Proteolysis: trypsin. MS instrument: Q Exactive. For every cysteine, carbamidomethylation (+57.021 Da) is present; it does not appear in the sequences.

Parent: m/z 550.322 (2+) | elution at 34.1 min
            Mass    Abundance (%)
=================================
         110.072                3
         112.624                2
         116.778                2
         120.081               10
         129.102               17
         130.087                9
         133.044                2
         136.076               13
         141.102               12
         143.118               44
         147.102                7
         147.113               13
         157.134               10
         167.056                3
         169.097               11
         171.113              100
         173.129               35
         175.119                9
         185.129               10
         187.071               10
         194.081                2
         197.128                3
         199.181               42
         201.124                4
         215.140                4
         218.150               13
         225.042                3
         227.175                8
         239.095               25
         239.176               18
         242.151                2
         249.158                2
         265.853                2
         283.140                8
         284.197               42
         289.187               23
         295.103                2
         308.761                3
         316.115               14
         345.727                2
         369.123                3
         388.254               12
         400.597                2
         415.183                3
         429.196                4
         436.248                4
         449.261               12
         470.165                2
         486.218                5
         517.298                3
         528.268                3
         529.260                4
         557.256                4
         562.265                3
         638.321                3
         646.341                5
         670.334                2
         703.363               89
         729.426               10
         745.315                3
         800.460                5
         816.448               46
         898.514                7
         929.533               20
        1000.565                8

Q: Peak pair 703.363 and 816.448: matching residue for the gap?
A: Delta = 113.085; match: leucine or isoleucine (L/I) (residue mass 113.084).

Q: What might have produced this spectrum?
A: VALIGEEVAAK
Assignment confidence: 99%

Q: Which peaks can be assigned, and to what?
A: b2 (171.11), y7 (703.36), y8 (816.45), a2 (143.12), int(LI-CO) (199.18), b3 (284.20), y3 (289.19), y9 (929.53), y1-H2O (129.10), int(GEE) (316.12), y1 (147.11), y2 (218.15), y4 (388.25), int(AL) (185.13), int(GE) (187.07), int(AL-CO) (157.13), y1-NH3 (130.09), y10 (1000.57), int(LI) (227.18), y6 (646.34), y2-NH3 (201.12), int(IGEE) (429.20), y5 (517.30), int(GEEV) (415.18), int(VAA) (242.15)

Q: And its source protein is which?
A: Pyrophosphate--fructose 6-phosphate 1-phosphotransferase subunit beta (PFP-BETA, A3BA88), residues 293 to 303.

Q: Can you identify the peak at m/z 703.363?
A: The peak at m/z 703.363 is y7: the last 7 residues (GEEVAAK), charge 1+.